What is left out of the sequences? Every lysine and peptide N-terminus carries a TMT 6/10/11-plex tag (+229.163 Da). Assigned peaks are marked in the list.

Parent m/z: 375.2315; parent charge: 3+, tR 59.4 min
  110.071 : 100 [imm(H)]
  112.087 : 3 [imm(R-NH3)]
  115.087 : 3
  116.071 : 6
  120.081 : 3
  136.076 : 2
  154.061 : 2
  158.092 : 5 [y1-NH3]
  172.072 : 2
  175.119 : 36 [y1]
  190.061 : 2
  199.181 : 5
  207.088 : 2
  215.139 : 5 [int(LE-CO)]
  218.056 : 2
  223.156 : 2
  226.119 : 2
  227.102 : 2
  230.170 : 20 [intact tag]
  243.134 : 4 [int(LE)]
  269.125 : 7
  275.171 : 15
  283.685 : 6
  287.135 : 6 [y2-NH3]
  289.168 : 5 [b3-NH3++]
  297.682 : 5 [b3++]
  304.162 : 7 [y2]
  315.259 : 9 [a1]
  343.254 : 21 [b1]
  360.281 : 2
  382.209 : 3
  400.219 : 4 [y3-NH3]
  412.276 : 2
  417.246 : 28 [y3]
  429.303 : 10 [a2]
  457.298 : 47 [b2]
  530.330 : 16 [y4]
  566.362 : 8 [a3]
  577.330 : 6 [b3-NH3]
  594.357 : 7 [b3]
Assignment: LNHLLER
Estimated probability: 99%
Mods: only the fixed ones | Elemental formula: C47[13C]4H87N14[15N]O13 | Calculated mass: 1122.6712 Da | Intensity explained: 84% | Bond coverage: 6 of 6 | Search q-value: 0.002 | Protein's organism: Homo sapiens | Order not shown by the fragments: none

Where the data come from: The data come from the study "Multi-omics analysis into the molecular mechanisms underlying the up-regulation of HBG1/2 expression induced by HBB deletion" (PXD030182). Source organism: Homo sapiens. Proteins were subjected to digestion with trypsin. The measurements used LTQ Orbitrap as the mass spectrometer and HCD for fragmentation.